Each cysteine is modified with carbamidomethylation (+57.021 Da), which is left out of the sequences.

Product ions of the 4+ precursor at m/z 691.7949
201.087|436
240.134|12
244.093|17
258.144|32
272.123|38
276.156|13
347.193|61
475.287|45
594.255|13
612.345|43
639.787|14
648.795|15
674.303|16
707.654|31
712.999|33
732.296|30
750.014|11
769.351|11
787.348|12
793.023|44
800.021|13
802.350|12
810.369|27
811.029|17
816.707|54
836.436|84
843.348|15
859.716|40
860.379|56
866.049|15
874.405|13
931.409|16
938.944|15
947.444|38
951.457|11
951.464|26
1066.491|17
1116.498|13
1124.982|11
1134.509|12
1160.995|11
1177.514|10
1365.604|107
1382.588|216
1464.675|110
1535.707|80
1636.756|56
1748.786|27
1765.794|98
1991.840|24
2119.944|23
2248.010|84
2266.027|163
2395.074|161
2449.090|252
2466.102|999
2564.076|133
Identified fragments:
m/z 276.16: y2 +EK
m/z 347.19: y3 +A
m/z 475.29: y4 +K
m/z 612.35: y5 +H
m/z 836.44: y7 +SH
m/z 951.46: y8 +D
m/z 1066.49: y9 +D
m/z 648.80: y11 2+ +TE
m/z 732.30: y12 2+ +S(ph)
m/z 2564.08: y22
m/z 201.09: b2 +AE
m/z 272.12: b3 +A
m/z 258.14: y2-H2O
m/z 1177.51: y10-H2O
m/z 639.79: y11-H2O 2+
m/z 1365.60: y12-H3PO4
m/z 1464.68: y13-H3PO4
m/z 1535.71: y14-H3PO4
m/z 1636.76: y15-H3PO4
m/z 1765.79: y16-H3PO4
m/z 947.44: y17-H3PO4 2+
m/z 2266.03: y20-H3PO4
m/z 2395.07: y21-H3PO4
m/z 2466.10: y22-H3PO4
m/z 1382.59: prec 2+
m/z 244.09: EN internal
Rank 1: AEAEENEKETAVS(ph)TEDDSHHKAEK (75%); or AEAEENEKETAVST(ph)EDDSHHKAEK (20%)
From protein: SPARC-like protein 1 (SPARCL1, Q14515)
Position in protein: 47-70
Observed mass: 2763.150 Da

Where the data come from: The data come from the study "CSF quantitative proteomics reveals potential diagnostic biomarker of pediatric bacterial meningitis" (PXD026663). The sample was sourced from Homo sapiens. Sample conditions: material: cerebrospinal fluid. Digestion enzyme: trypsin. Acquisition instrument: Q Exactive. These are deconvoluted peaks, so an ion of higher charge, the precursor included, can appear at its 1+ m/z.